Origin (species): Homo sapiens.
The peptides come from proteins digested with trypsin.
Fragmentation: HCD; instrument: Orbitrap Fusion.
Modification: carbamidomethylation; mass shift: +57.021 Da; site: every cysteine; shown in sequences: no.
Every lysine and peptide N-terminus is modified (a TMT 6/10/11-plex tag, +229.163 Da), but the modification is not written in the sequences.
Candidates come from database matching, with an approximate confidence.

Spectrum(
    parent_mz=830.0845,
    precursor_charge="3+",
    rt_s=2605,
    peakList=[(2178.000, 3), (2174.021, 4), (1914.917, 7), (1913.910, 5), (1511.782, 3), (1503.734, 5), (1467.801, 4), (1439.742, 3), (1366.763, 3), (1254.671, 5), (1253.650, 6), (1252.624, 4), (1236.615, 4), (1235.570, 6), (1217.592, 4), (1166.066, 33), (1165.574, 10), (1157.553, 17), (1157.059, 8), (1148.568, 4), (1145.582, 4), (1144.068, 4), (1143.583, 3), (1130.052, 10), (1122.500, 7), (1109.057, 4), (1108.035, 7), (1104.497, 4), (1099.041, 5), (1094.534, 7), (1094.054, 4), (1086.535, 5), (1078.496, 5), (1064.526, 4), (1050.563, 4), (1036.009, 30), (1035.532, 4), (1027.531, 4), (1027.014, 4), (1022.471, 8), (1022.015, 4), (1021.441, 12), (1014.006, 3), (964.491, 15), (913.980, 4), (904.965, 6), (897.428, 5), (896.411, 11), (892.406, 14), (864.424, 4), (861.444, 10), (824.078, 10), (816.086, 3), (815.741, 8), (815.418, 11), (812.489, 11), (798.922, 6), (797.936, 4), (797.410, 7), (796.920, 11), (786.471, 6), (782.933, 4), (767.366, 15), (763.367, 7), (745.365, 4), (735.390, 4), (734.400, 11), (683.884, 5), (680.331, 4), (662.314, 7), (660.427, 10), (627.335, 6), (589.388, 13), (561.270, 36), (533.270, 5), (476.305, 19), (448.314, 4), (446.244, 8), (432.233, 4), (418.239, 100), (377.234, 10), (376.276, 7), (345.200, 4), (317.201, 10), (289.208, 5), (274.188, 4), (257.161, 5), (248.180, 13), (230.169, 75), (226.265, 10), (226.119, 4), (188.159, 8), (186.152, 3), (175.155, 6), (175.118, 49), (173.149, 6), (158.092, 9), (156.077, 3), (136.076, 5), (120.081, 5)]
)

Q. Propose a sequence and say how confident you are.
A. SEDTTEETLKESFDGSVR, probability 99%

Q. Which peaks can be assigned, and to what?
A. {"175.118": "y1", "274.188": "y2", "418.239": "y4", "533.270": "y5", "680.331": "y6", "767.366": "y7", "896.411": "y8", "1253.650": "y9", "627.335": "y9++", "1366.763": "y10", "683.884": "y10++", "1467.801": "y11", "734.400": "y11++", "798.922": "y12++", "913.980": "y14++", "964.491": "y15++", "1022.015": "y16++", "1086.535": "y17++", "317.201": "b1", "446.244": "b2", "561.270": "b3", "662.314": "b4", "763.367": "b5", "892.406": "b6", "1021.441": "b7", "1122.500": "b8", "1235.570": "b9", "796.920": "b10++", "861.444": "b11++", "904.965": "b12++", "1036.009": "b14++", "1064.526": "b15++", "1108.035": "b16++", "1157.553": "b17++", "158.092": "y1-NH3", "257.161": "y2-NH3", "745.365": "b5-H2O", "1104.497": "b8-H2O", "1217.592": "b9-H2O", "1027.014": "b14-H2O++", "1099.041": "b16-H2O++", "1148.568": "b17-H2O++", "289.208": "a1", "824.078": "p-H2O+++", "120.081": "Imm-F", "230.169": "whole tag"}

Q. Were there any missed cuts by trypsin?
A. The enzyme failed to cut after K10, giving a count of 1.